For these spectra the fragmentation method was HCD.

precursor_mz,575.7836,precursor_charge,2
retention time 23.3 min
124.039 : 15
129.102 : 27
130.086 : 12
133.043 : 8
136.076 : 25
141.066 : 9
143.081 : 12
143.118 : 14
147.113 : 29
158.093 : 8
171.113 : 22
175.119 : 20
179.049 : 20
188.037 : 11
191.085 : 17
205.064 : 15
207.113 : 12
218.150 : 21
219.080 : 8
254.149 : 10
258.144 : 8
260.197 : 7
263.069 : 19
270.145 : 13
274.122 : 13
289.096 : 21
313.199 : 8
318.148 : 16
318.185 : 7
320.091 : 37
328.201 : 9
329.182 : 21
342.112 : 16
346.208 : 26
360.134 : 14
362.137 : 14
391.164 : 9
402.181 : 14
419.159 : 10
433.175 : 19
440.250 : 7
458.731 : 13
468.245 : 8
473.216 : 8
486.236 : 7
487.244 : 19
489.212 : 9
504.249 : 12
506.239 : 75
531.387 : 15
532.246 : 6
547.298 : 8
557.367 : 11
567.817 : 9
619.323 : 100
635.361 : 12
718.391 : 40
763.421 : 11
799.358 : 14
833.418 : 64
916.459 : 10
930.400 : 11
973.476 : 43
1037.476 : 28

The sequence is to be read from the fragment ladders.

Neutral mass 1149.553 Da (precursor m/z 575.7836, 2+).

From the C-terminus, the y series, with water plus one proton (19.018) as its origin:
y1 147.113: +128.095 = K
y2 218.150: +71.037 = A
y3 346.208: +128.058 = Q
y4 506.239: +160.031 = C(+57.02)
y5 619.323: +113.084 = L/I
y6 718.391: +99.068 = V
y7 833.418: +115.027 = D
y9 1037.476: +204.058 = maybe G + M(+15.99); order not shown
What remains between the final y ion and the whole peptide (MH+)? 113.08 = L/I

The b-ion series, read from the N-terminus, with a start of 1.007 (one proton):
b2 171.113: +170.106 = maybe A + V, or G + L/I; order not shown
b3 318.148: +147.035 = M(+15.99)
b4 433.175: +115.027 = D
b5 532.246: +99.071 = V

b 171.113 plus y 1037.476 differs from the neutral mass plus two protons by 57.02 = G

The peptide LGM(+15.99)DVLC(+57.02)QAK is the match, with a theoretical mass of 1149.552 Da. Note that the steps do not separate L from I.

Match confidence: 99%
Ion assignments:
147.113 y(1)
218.150 y(2)
346.208 y(3)
506.239 y(4)
619.323 y(5)
718.391 y(6)
833.418 y(7)
1037.476 y(9)
171.113 b(2)
318.148 b(3)
433.175 b(4)
532.246 b(5)
129.102 y(1)-H2O
130.086 y(1)-NH3
329.182 y(3)-NH3
489.212 y(4)-NH3
916.459 y(8)-CH4SO
973.476 y(9)-CH4SO
254.149 b(3)-CH4SO
468.245 b(5)-CH4SO
143.118 a(2)
504.249 a(5)
205.064 GM(+15.99) internal
263.069 M(+15.99)D internal
274.122 LC(+57.02) internal
289.096 C(+57.02)Q internal
320.091 GM(+15.99)D internal
360.134 C(+57.02)QA internal
362.137 M(+15.99)DV internal
402.181 LC(+57.02)Q internal
419.159 GM(+15.99)DV internal
473.216 LC(+57.02)QA internal
133.043 imm. C(cam)